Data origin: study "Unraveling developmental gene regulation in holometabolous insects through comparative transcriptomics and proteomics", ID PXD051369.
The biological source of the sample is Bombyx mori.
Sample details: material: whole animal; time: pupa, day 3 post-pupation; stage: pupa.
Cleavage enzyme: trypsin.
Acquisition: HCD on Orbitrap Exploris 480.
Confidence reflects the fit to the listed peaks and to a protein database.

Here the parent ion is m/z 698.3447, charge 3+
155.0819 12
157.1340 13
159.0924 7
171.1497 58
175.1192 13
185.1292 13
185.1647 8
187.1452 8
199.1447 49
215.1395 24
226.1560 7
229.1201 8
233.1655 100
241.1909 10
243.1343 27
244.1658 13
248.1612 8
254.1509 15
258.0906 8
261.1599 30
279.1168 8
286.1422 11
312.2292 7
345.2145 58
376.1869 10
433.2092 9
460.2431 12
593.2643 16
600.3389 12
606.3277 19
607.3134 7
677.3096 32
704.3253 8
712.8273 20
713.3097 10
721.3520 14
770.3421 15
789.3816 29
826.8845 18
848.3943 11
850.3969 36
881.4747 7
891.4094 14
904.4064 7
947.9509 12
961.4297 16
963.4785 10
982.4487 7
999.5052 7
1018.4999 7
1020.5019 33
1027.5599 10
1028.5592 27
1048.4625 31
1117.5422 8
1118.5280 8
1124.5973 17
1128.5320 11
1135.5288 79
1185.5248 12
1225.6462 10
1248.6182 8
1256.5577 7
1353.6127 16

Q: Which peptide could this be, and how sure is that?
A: VVIEIDAPAHSGN[Deamidated]GWQWGR
Estimated probability: 99%

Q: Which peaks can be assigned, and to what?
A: immonium W 159.0924, a2 171.1497, y1 175.1192, b2 199.1447, b3 312.2292, y10++ 593.2643, y12++ 677.3096, y13++ 712.8273, y14++ 770.3421, y6 789.3816, y15++ 826.8845, y16++ 891.4094, y7 904.4064, y17++ 947.9509, y8 961.4297, b10-H2O 1027.5599, y9 1048.4625, y10 1185.5248, y11 1256.5577, y12 1353.6127

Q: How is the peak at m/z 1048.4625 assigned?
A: mz=1048.4625; ion=y9; description=the last 9 residues (SGNGWQWGR), charge 1+

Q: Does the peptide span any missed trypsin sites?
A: Zero missed sites.

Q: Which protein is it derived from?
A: Chitooligosaccharidolytic beta-N-acetylglucosaminidase (100038345, A0A8R2GC04), residues 315 to 333; the same sequence is also encoded elsewhere (other genes: 1).

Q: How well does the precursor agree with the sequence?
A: The deviation from the calculated m/z of 698.3448 is -0.2 ppm.